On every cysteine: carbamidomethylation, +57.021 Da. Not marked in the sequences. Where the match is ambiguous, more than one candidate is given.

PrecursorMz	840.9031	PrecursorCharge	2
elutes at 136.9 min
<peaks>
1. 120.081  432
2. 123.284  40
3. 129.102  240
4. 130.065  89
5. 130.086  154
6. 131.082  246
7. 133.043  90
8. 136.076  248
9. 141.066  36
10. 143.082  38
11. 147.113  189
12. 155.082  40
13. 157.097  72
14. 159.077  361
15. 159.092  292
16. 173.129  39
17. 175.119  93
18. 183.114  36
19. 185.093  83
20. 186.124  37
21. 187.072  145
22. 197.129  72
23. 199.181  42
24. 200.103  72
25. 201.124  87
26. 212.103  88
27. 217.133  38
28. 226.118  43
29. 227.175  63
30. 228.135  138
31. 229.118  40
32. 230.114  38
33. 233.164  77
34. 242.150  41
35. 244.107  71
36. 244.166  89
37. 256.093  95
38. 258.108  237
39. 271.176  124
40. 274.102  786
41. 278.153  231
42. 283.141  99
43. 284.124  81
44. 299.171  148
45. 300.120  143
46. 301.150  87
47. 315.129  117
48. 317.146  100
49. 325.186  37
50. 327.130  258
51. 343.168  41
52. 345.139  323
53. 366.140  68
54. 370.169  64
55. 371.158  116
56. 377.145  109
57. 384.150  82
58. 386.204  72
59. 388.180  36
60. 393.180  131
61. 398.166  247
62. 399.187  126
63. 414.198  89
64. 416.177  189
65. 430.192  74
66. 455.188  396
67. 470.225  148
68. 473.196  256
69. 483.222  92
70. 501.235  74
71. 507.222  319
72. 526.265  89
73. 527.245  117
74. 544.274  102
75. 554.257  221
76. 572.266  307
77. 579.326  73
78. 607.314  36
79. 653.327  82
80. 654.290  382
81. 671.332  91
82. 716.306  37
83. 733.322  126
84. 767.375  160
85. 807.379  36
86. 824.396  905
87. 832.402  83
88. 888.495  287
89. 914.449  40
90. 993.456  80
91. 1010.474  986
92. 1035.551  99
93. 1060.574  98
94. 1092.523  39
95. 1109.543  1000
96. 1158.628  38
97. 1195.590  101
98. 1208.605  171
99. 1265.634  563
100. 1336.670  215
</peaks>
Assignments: 147.113 (y1), 278.153 (y2), 393.180 (y3), 507.222 (y4), 654.290 (y5), 767.375 (y6), 824.396 (y7), 1010.474 (y8), 1109.543 (y9), 1208.605 (y10), 1265.634 (y11), 1336.670 (y12), 159.077 (b2), 274.102 (b3), 345.139 (b4), 416.177 (b5), 473.196 (b6), 572.266 (b7), 671.332 (b8), 129.102 (y1-H2O), 130.086 (y1-NH3), 993.456 (y8-NH3), 1092.523 (y9-NH3), 141.066 (b2-H2O), 256.093 (b3-H2O), 327.130 (b4-H2O), 398.166 (b5-H2O), 455.188 (b6-H2O), 554.257 (b7-H2O), 653.327 (b8-H2O), 131.082 (a2), 317.146 (a4), 388.180 (a5), 544.274 (a7), 143.082 (AA internal), 157.097 (GV internal), 187.072 (AD internal), 200.103 (AAG internal), 228.135 (AGV internal), 244.107 (WG internal), 258.108 (ADA internal), 299.171 (AAGV internal), 315.129 (DAAG internal), 377.145 (FND internal), 120.081 (imm. F), 159.092 (imm. W)
Candidate sequences:
#1 SADAAGVVWGLFNDMK (99%)
PTMs: none; Molecular formula: C75H113N19O23S; Explained intensity: 73%; Bond coverage: 14 of 15; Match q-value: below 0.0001; Species: Nematostella vectensis; Order not fixed by the main ion series: S1-A2

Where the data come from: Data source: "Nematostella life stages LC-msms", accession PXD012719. Organism: Nematostella vectensis. The digestion used trypsin. Note that the data were acquired on Q Exactive with HCD fragmentation.